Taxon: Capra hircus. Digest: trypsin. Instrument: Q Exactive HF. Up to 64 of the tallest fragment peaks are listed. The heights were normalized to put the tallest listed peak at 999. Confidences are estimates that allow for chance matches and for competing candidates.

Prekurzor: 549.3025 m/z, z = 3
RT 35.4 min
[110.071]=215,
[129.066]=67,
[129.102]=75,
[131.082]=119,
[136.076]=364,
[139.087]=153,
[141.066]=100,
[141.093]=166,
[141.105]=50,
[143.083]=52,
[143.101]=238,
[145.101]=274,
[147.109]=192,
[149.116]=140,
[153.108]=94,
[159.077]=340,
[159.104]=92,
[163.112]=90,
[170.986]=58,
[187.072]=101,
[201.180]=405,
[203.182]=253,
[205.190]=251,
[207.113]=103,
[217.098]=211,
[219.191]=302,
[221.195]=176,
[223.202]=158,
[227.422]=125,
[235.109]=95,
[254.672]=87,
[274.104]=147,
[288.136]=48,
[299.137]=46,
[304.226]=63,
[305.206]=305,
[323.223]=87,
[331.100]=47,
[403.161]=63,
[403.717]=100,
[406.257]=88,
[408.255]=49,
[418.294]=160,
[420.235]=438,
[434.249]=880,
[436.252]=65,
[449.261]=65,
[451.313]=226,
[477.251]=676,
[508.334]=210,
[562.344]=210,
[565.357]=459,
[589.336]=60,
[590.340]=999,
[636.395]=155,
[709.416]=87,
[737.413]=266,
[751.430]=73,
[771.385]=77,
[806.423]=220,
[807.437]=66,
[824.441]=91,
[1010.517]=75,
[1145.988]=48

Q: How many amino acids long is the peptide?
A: 11 residues.

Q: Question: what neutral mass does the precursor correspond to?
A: Neutral mass = 3 × (m/z − 1.00728) = 1644.886 Da.

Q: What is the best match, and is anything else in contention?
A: [iTRAQ8plex]-N[Deamidated]GIFSADAGGK[iTRAQ8plex], almost certain, 99%

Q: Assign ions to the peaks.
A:
mz,ion
451.31,y1
508.33,y2
254.67,y2²⁺
565.36,y3
636.40,y4
751.43,y5
420.24,b1
477.25,b2
590.34,b3
737.41,b4
824.44,b5
1010.52,b7
806.42,b5-H2O
449.26,a2
562.34,a3
709.42,a4
274.10,internal SAD

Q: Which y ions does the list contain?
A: y1, y2, y3, y4 and y5.

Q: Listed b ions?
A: b1, b2, b3, b4, b5 and b7.

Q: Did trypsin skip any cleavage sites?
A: Zero.

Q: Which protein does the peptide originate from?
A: ARF like GTPase 6 interacting protein 6 (ARL6IP6, A0A452EIT4), residues 88 to 98; it is shared, with other genes numbering 5.